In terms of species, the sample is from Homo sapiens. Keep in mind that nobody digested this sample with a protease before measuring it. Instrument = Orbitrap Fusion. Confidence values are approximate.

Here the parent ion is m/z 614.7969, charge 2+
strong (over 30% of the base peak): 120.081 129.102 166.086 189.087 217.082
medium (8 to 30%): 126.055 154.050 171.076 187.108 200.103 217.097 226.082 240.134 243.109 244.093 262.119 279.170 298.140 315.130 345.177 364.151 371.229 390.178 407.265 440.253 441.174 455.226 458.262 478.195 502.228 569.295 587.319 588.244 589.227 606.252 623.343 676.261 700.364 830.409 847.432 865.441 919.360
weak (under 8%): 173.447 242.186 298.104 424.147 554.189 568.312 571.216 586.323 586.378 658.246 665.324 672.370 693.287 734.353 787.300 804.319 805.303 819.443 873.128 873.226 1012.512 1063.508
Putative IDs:
- SEFNQSEKIF (confidence 99%)
Modifications: none; Molecular formula: C55H81N13O19; Error: +1.7 ppm; Bonds covered: 8 of 9; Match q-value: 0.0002; Protein match: Zinc finger protein 426 (ZNF426, Q9BUY5); Protein positions: 197-206; Species: Homo sapiens; Stretches of unproven order: S1-E2
Matched peaks:
166.09 y1
279.17 y2
407.27 y3
623.34 y5
865.44 y7
1012.51 y8
217.08 b2
364.15 b3
478.20 b4
606.25 b5
693.29 b6
1063.51 b9
847.43 y7-H2O
588.24 b5-H2O
589.23 b5-NH3
676.26 b6-NH3
804.32 b7-H2O
805.30 b7-NH3
189.09 a2
242.19 int. KI
243.11 int. NQ
262.12 int. FN
345.18 int. SEK
371.23 int. EKI
390.18 int. FNQ
458.26 int. SEKI
120.08 imm F